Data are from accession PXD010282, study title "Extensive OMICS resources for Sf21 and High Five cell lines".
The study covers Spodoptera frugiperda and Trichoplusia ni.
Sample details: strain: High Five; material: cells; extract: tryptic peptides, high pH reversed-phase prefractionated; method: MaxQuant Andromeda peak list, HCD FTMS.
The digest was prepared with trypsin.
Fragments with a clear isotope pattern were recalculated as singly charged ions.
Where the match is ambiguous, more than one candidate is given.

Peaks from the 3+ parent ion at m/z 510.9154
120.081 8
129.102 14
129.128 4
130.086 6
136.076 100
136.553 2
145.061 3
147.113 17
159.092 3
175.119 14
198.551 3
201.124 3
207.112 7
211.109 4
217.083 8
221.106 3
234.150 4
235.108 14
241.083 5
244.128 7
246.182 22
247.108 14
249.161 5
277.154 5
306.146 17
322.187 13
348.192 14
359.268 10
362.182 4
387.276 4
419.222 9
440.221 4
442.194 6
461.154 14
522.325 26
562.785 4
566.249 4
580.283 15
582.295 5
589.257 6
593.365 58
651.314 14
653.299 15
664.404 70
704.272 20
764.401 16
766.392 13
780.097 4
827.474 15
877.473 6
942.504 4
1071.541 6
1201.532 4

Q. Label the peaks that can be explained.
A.
  129.102 y1-H2O
  130.086 y1-NH3
  136.076 imm. Y
  145.061 b2
  147.113 y1
  207.112 int YA-CO
  217.083 int SE
  235.108 int YA
  244.128 b3
  246.182 y2
  249.161 int YL-CO
  277.154 int YL
  306.146 int YAA
  348.192 int AYL
  359.268 y3
  442.194 b5-H2O
  461.154 int SEED
  522.325 y4
  589.257 b6
  593.365 y5
  664.404 y6
  704.272 b7
  827.474 y7
  942.504 y8
  1071.541 y9

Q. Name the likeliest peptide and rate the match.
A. SGVSEEDYAAYLVK
Est. probability: 0.99